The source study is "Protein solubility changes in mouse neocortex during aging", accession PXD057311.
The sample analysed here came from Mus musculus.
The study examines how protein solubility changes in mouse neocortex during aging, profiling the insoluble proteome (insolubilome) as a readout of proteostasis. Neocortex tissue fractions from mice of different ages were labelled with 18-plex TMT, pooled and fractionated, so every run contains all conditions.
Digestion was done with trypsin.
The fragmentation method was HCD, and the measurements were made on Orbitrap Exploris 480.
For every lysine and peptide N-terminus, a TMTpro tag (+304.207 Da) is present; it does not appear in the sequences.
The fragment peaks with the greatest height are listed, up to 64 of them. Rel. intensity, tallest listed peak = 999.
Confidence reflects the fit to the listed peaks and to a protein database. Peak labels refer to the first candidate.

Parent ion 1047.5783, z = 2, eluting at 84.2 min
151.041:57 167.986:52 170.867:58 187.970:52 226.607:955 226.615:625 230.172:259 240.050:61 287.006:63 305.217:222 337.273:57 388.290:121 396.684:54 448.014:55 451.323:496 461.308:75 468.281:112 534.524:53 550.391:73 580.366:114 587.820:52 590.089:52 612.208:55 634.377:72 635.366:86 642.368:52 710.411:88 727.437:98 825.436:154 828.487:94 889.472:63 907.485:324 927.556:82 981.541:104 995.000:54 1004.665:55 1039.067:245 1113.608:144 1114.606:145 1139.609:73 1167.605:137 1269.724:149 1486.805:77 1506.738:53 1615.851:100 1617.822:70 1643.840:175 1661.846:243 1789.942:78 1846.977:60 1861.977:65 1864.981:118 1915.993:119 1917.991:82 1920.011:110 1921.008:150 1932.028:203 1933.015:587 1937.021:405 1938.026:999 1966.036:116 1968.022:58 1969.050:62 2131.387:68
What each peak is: {"y1": 451.323, "precursor-NH3++": 1039.067, "whole tag": 305.217, "b11": 1643.840, "b4": 825.436, "y8": 1269.724, "b7": 1167.605, "y2": 580.366, "b1": 468.281, "b5": 981.541, "a11": 1615.851, "y3": 727.437, "y4": 828.487, "b3": 710.411, "y8++": 635.366, "y5": 927.556, "a7": 1139.609}
Peptide call: YLEDRGEVTFEK
Chance of being right: 99%
Mods: only the fixed ones; Molecular formula: C82[13C]14H150N18[15N]4O29; Monoisotopic mass: 2093.1290 Da; Explained intensity: 25%; Bonds covered: 9 of 11; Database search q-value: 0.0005; Protein: Beta-adrenergic receptor kinase 1 (Grk2, Q99MK8); Residues: 46-57; Organism: Mus musculus; Observed mass: 2093.142 Da; Order not fixed by the main ion series: L2-E3, G6-E7